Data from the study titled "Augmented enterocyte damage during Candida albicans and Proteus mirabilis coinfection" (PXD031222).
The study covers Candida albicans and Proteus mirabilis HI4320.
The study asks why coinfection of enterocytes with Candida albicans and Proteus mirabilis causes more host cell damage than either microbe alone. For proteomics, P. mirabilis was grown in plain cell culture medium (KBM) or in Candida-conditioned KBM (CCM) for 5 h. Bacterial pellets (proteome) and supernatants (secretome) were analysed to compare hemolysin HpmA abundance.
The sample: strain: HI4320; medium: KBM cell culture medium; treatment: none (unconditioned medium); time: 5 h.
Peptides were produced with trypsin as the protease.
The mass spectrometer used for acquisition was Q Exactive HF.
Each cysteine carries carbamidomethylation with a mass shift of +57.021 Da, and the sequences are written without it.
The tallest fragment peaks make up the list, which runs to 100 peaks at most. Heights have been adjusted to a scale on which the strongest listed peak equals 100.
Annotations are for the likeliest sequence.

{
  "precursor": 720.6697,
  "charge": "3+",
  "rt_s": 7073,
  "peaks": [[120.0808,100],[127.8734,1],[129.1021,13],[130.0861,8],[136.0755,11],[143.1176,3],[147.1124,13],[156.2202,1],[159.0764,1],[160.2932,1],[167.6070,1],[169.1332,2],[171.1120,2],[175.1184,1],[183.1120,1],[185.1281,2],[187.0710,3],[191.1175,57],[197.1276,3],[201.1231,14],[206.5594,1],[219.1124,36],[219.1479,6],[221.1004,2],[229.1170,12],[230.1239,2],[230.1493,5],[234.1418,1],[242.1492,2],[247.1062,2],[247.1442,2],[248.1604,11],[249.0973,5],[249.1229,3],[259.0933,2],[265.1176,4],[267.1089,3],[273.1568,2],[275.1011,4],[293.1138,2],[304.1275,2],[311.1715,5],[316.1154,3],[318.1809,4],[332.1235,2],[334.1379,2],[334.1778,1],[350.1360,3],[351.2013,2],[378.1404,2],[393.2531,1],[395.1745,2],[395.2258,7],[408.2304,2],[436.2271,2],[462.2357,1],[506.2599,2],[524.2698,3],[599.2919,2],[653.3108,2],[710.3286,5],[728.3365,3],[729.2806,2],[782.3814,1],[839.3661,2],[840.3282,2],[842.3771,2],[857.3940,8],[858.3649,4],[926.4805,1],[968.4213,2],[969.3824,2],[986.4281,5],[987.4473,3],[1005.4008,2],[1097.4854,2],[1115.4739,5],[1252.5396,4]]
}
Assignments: y1 +K 147.1124, y2 +T 248.1604, y3 +F 395.2258, y4 +E 524.2698, y5 +E 653.3108, y6 +G 710.3286, y7 +F 857.3940, y8 +E 986.4281, y9 +E 1115.4739, y10 +H 1252.5396, b2 +AF 219.1124, b3 +V 318.1809, y1-18 129.1021, y1-17 130.0861, y2-18 230.1493, y4-18 506.2599, y8-18 968.4213, y9-18 1097.4854, a2 191.1175, int. GL-28 143.1176, int. GE-28 159.0764, int. GL 171.1120, int. GE 187.0710, int. VE-28 201.1231, int. FV-28 219.1479, int. VE 229.1170, int. LQ 242.1492, int. FV 247.1442, int. HE-18 249.0973, int. FT 249.1229, int. EE 259.0933, int. EY-28 265.1176, int. HE 267.1089, int. EY-18 275.1011, int. EY 293.1138, int. EFG 334.1379, int. GLQH 436.2271, int. YGLQ 462.2357, imm. F 120.0808, imm. Y 136.0755
Putative IDs:
- AFVEYGLQHEEFGEEFTK (confidence 99%)
Theoretical neutral mass: 2158.9848 Da; Matched intensity: 84%; Backbone bonds with an ion: 12 of 17